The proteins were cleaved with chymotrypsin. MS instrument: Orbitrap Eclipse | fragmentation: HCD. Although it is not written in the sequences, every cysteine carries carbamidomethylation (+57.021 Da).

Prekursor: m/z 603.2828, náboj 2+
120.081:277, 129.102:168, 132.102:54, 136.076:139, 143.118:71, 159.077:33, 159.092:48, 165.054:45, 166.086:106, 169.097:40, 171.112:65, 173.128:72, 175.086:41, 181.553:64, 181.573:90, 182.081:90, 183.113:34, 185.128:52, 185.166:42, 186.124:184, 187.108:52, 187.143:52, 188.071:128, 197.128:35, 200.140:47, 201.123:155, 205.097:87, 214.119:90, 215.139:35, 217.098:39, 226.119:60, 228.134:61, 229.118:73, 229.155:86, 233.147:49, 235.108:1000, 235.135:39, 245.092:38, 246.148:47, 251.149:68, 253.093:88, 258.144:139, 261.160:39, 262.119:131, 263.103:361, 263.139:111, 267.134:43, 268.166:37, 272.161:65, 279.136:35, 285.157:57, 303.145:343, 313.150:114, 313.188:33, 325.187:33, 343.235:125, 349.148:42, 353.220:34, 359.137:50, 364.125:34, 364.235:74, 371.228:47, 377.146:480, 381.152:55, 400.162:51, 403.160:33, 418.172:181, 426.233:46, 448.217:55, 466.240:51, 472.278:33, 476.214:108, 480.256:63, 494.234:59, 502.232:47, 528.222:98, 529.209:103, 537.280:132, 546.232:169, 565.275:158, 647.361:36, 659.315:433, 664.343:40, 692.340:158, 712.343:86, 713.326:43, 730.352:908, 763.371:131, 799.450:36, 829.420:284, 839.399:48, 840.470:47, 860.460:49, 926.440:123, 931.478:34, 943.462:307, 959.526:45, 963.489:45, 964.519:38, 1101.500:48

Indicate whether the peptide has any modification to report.
No modification to report.

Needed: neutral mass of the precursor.
M = (m/z − 1.00728) × 2 = 1204.551 Da.

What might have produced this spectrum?
DFNVALQDHF
Estimated probability: 0.99
Close rivals: none

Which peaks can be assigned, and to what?
m/z 120.081: imm. F
m/z 143.118: int(VA-28)
m/z 166.086: y1
m/z 171.112: int(VA)
m/z 185.128: int(AL)
m/z 186.124: int(NV-28)
m/z 214.119: int(NV)
m/z 235.108: a2
m/z 245.092: b2-18
m/z 253.093: int(DH)
m/z 262.119: int(FN)
m/z 263.103: b2
m/z 285.157: int(NVA)
m/z 303.145: y2
m/z 313.188: int(ALQ)
m/z 349.148: a3
m/z 359.137: b3-18
m/z 377.146: b3
m/z 381.152: int(QDH)
m/z 400.162: y3-18
m/z 418.172: y3
m/z 448.217: a4
m/z 476.214: b4
m/z 494.234: int(LQDH)
m/z 528.222: y4-18
m/z 529.209: y4-17
m/z 546.232: y4
m/z 659.315: y5
m/z 712.343: y6-18
m/z 713.326: y6-17
m/z 730.352: y6
m/z 829.420: y7
m/z 926.440: y8-17
m/z 943.462: y8

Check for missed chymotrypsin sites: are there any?
The number of missed sites is 2: after F2 and L6.

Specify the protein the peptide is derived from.
Adaptin ear-binding coat-associated protein 2 (NECAP2, Q9NVZ3), residues 117 to 126.

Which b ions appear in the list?
b2, b3 and b4.

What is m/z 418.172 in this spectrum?
m/z 418.172 is y3: the last 3 residues (DHF), charge 1+.